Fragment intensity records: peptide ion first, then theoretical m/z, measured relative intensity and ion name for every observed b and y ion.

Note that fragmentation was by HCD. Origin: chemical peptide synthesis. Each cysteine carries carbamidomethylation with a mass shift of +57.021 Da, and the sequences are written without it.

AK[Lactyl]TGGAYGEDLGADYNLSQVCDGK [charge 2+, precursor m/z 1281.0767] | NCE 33
147.113 126 <y1> / 204.134 832 <y2> / 272.160 999 <b2>
319.161 644 <y3> / 373.208 556 <b3> / 487.251 217 <b5>
558.288 425 <b6> / 578.260 97 <y5> / 721.352 211 <b7>
907.416 341 <b9> / 992.450 78 <b19^2+> / 1022.443 131 <b10>
1426.627 298 <y13> / 1655.718 208 <b16>

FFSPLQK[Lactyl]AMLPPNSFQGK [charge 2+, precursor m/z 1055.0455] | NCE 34
147.113 52 <y1> / 204.134 43 <y2> / 295.144 48 <b2>
332.193 48 <y3> / 382.176 29 <b3> / 479.261 34 <y4>
566.293 27 <y5> / 680.336 27 <y6> / 777.389 88 <y7>
874.442 999 <y8> / 987.526 72 <y9> / 1118.566 49 <y10>
1189.603 87 <y11> / 1389.719 35 <y12>

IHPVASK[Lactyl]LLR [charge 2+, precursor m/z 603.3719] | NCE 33
175.119 558 <y1> / 251.150 328 <b2> / 288.203 49 <y2>
478.300 51 <y8^2+> / 546.830 30 <y9^2+> / 759.472 100 <y6>
858.541 54 <y7> / 955.594 999 <y8>

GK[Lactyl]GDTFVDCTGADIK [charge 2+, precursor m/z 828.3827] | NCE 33
147.113 717 <y1> / 258.145 999 <b2> / 260.197 338 <y2>
315.166 454 <b3> / 375.224 178 <y3> / 430.193 155 <b4>
503.282 235 <y5> / 604.330 176 <y6> / 764.361 288 <y7>
879.388 283 <y8>

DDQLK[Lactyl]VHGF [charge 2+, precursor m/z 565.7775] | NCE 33
166.086 41 <y1> / 223.108 68 <y2> / 231.061 412 <b2>
330.179 67 <y5^2+> / 359.120 468 <b3> / 360.167 999 <y3>
386.721 16 <y6^2+> / 450.751 11 <y7^2+> / 459.235 459 <y4>
472.204 105 <b4> / 659.351 741 <y5> / 672.320 20 <b5>
772.435 495 <y6> / 900.494 54 <y7>

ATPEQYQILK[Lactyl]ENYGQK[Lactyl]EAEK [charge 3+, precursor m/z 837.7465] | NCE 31
147.113 439 <y1> / 173.092 350 <b2> / 270.145 15 <b3>
276.155 190 <y2> / 347.193 333 <y3> / 399.187 72 <b4>
402.709 26 <y6^2+> / 476.235 257 <y4> / 512.751 153 <y8^2+>
527.246 72 <b5> / 569.772 30 <y9^2+> / 622.830 16 <b10^2+>
676.351 323 <y5> / 690.309 81 <b6> / 734.352 111 <y11^2+>
790.894 15 <y12^2+> / 804.410 93 <y6> / 818.368 116 <b7>
847.436 41 <y13^2+> / 861.431 999 <y7> / 918.444 15 <b15^2+>
931.452 111 <b8> / 1024.495 379 <y8> / 1044.536 138 <b9>
1083.023 18 <b17^2+> / 1138.537 449 <y9> / 1244.652 22 <b10>
1267.580 280 <y10> / 1373.695 11 <b11> / 1467.696 68 <y11>
1580.780 34 <y12> / 1693.864 7 <y13> / 1821.923 10 <y14>
1984.986 8 <y15>

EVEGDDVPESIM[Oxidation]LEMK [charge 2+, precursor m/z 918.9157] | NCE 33
147.113 57 <y1> / 229.118 184 <b2> / 278.153 63 <y2>
358.161 45 <b3> / 407.196 29 <y3> / 415.182 10 <b4>
520.280 78 <y4> / 530.209 31 <b5> / 547.267 89 <y9^2+>
645.236 138 <b6> / 667.315 132 <y5> / 744.305 35 <b7>
780.399 36 <y6> / 867.431 106 <y7> / 996.474 40 <y8>
1093.527 999 <y9> / 1192.595 67 <y10> / 1307.622 63 <y11>
1422.649 18 <y12> / 1479.671 58 <y13> / 1608.713 31 <y14>

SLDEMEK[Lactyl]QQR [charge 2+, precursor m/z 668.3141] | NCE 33
175.119 194 <y1> / 201.123 356 <b2> / 303.178 187 <y2>
316.150 303 <b3> / 431.236 276 <y3> / 445.193 103 <b4>
446.221 34 <y6^2+> / 576.233 16 <b5> / 631.352 454 <y4>
705.276 25 <b6> / 760.395 639 <y5> / 891.435 595 <y6>
1020.478 376 <y7> / 1135.505 999 <y8>

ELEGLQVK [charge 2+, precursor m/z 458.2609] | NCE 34
147.113 498 <y1> / 243.134 163 <b2> / 244.166 48 <y4^2+>
246.181 540 <y2> / 374.240 220 <y3> / 487.324 150 <y4>
544.345 999 <y5> / 673.388 852 <y6> / 786.472 45 <y7>